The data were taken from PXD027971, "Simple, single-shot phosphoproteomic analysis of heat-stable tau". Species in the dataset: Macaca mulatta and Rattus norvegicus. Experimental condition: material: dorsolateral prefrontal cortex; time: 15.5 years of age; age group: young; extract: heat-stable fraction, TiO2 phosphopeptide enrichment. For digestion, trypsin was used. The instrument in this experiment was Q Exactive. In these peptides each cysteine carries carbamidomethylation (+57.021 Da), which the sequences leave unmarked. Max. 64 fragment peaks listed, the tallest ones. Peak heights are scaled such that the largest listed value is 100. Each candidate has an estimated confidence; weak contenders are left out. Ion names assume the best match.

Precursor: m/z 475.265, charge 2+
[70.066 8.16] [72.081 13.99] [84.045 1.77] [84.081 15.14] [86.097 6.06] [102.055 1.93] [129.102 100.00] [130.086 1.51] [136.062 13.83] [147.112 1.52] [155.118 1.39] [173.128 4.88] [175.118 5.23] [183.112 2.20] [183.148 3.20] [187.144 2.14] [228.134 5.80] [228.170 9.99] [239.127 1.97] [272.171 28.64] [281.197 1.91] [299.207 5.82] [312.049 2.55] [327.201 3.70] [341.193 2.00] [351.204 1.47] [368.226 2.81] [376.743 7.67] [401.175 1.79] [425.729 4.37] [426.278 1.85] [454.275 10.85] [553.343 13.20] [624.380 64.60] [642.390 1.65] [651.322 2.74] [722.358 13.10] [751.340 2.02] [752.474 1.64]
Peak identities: Imm-P 70.066; Imm-V 72.081; Imm-K-17 84.081; Imm-L/I 86.097; y1 175.118; b2 228.170; y2 272.171; b3-18 281.197; b3 299.207; y3-98 341.193; y7-98^2 376.743; y7^2 425.729; precursor-98^2 426.278; y4-98 454.275; y5-98 553.343; y6-98 624.380; y5 651.322; y6 722.358; y7-98 752.474
First choice: VKAVIS(ph)PR, confident
Matched intensity: 58% | Bonds covered: 5 of 7 | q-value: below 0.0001